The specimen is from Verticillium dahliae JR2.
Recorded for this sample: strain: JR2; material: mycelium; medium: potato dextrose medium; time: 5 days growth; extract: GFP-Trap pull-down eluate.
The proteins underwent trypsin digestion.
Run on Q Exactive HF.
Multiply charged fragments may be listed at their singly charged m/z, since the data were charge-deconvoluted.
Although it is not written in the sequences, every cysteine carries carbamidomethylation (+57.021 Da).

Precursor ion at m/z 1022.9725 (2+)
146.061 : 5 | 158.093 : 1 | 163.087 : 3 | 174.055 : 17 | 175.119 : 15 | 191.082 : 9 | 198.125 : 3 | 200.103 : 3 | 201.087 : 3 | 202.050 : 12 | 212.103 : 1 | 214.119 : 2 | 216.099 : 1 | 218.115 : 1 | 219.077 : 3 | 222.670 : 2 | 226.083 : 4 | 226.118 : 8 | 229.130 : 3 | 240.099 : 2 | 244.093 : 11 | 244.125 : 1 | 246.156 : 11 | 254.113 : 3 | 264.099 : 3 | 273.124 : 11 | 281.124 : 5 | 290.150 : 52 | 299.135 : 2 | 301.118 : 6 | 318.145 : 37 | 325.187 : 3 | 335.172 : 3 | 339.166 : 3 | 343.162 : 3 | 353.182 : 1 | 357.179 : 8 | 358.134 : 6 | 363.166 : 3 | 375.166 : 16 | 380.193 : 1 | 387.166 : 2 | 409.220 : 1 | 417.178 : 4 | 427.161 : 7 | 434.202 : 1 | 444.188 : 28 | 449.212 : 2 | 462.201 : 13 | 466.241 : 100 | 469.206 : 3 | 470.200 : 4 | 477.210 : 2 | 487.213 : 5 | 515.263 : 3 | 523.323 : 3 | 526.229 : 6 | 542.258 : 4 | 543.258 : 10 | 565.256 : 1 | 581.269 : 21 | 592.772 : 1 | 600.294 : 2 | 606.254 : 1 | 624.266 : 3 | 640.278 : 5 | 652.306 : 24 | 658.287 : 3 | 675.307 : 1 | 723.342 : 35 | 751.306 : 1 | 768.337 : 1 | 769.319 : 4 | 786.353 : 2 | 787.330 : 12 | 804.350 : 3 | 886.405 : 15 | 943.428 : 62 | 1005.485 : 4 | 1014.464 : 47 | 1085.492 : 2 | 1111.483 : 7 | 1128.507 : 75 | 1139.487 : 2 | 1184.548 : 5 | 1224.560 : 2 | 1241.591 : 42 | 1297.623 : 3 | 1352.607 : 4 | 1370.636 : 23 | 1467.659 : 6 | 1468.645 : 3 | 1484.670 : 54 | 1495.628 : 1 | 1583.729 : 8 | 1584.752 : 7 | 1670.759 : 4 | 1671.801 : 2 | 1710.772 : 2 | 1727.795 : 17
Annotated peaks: 175.119 = y1 +R, 246.156 = y2 +A, 409.220 = y3 +Y, 466.241 = y4 +G, 581.269 = y5 +D, 652.306 = y6 +A, 723.342 = y7 +A, 886.405 = y8 +Y, 943.428 = y9 +G, 1014.464 = y10 +A, 1128.507 = y11 +N, 1241.591 = y12 +L, 1370.636 = y13 +E, 1484.670 = y14 +N, 1727.795 = y17 +GSV, 318.145 = b2 +W(+31.99)V, 375.166 = b3 +G, 462.201 = b4 +S, 675.307 = b6 +VN, 804.350 = b7 +E, 158.093 = y1-17, 229.130 = y2-17, 449.212 = y4-17, 1111.483 = y11-17, 1224.560 = y12-17, 1467.659 = y14-17, 1710.772 = y17-17, 444.188 = b4-18, 543.258 = b5-18, 658.287 = b6-17, 787.330 = b7-17, 1085.492 = b10-17, 191.082 = a1, 290.150 = a2, 434.202 = a4, 214.119 = internal VN, 216.099 = internal NE-28, 226.083 = internal NE-18, 244.093 = internal NE, 339.166 = internal NEL-18, 343.162 = internal VNE, 357.179 = internal NEL, 363.166 = internal AGYA
Rank 1: W(+31.99)VGSVNELNAGYAADGYAR, 0.90
Theoretical neutral mass: 2043.9286 Da
Cleavages seen: 17 of 18
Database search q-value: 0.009
From protein: Pyruvate decarboxylase (BJF96_g10023, A0A2J8D0J1)
Protein positions: 53-71
Stretches of unproven order: W1-V2